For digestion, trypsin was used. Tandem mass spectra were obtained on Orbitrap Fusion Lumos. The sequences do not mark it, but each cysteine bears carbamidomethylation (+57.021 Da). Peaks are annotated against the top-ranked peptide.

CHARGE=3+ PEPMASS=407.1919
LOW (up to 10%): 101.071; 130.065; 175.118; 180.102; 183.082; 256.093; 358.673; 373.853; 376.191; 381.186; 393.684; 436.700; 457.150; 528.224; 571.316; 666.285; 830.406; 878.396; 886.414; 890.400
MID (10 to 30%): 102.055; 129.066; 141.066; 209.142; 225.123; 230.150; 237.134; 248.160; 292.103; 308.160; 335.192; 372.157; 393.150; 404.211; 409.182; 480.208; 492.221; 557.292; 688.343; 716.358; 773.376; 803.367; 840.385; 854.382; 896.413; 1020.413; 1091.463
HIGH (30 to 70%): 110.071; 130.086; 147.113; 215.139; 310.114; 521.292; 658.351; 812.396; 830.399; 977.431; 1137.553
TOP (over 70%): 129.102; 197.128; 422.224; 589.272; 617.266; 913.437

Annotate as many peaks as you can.
422.22: y4; 129.10: y1-H2O; 913.44: y9-CH4SO; 658.35: y6; 147.11: y1; 830.40: y8; 130.09: y1-NH3; 521.29: y5; 110.07: imm(H); 215.14: a2; 310.11: int(GDH); 812.40: y8-H2O; 977.43: y9; 335.19: y3; 248.16: y2; 372.16: b3-H2O; 230.15: y2-H2O; 773.38: y7; 102.06: a1; 409.18: int(GDHV); 237.13: int(HV); 209.14: int(HV-CO); 225.12: b2-H2O; 404.21: y4-H2O; 457.15: int(M[Oxidation]GDH); 528.22: b10-H2O 2+

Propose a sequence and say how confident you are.
ELM[Oxidation]GDHVSSTK (near certain)

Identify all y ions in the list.
y1, y2, y3, y4, y5, y6, y7, y8 and y9.

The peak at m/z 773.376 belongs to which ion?
m/z 773.376 corresponds to y7, i.e. the last 7 residues (DHVSSTK), charge 1+.

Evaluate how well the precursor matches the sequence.
We calculate m/z 407.1923, so the error is -1.0 ppm.